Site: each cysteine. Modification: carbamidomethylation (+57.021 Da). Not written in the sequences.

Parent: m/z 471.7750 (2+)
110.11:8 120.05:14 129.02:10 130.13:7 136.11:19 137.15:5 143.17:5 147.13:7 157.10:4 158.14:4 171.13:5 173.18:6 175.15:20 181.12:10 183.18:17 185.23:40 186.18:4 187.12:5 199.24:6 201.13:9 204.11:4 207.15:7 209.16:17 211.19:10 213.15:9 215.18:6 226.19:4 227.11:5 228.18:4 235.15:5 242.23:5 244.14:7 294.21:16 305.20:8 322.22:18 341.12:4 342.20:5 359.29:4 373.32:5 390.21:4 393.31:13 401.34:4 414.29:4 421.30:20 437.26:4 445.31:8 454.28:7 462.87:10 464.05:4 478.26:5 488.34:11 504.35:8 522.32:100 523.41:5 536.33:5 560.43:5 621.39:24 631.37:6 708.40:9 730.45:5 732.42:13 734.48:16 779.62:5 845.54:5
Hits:
  (pyro)-EPLVTVFR, 70%
Measured neutral mass: 941.535 Da
Annotated peaks: 522.32 [y4]; 621.39 [y5 or b6]; 175.15 [y1]; 421.30 [y3 or b4]; 322.22 [y2 or b3]; 209.16 [b2]; 734.48 [y6]; 294.21 [a3]; 120.05 [immonium F]; 393.31 [a4]; 181.12 [a2]; 462.87 [prec-H2O 2+]; 305.20 [y2-NH3 or b3-NH3]; 523.41 [y4 13C]; 157.10 [y1-H2O]

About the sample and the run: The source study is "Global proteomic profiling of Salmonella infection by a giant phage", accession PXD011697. Organism(s): Salmonella phage SPN3US. The sample: material: cells; medium: M9CA medium with glucose. Proteins were cut into peptides with trypsin. Measurements were performed with Orbitrap Fusion Lumos as the instrument. Expect fragment mass errors of up to 0.5 m/z.